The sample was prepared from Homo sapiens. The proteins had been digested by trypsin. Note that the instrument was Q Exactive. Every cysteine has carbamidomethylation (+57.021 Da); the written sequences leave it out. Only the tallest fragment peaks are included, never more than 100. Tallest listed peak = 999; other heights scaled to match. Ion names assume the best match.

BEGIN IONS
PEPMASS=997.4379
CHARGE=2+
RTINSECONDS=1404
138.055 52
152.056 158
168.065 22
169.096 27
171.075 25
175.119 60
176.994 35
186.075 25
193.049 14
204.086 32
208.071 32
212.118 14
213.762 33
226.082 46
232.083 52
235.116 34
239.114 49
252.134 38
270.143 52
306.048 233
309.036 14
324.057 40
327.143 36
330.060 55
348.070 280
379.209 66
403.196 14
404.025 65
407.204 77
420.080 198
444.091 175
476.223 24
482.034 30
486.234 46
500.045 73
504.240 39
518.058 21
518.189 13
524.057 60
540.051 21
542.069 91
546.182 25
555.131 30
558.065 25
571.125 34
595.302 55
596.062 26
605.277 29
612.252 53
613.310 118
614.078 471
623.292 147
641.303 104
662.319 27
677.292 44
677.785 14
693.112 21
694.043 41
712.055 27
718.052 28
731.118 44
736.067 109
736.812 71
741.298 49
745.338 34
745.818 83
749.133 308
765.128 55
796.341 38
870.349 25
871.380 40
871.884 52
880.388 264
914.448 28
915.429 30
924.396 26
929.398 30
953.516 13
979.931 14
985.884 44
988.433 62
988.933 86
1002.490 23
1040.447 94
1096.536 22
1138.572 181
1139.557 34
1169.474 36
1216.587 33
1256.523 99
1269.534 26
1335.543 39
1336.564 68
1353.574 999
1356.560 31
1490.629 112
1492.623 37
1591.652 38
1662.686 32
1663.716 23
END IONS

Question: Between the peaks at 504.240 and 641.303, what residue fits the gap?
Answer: The gap amounts to 137.063; the matching residue is histidine (H) at residue mass 137.059.

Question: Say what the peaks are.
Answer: 175.12 y1; 612.25 y4; 741.30 y5; 870.35 y6; 1040.45 y8; 1169.47 y9; 1256.52 y10; 1353.57 y11; 677.29 y11++; 1490.63 y12; 745.82 y12++; 796.34 y13++; 880.39 y15++; 403.20 b4; 504.24 b5; 641.30 b6; 1335.54 y11-H2O; 1336.56 y11-NH3; 736.81 y12-H2O++; 871.38 y15-H2O++; 871.88 y15-NH3++; 486.23 b5-H2O; 623.29 b6-H2O; 613.31 a6; 988.43 precursor-H2O++; 988.93 precursor-NH3++; 252.13 internal PAT-H2O; 270.14 internal PAT; 407.20 internal PATH

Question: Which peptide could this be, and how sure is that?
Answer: FSPATHPSEGLEENYCR
How sure: very high, 99%

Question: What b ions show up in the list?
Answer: b4, b5 and b6.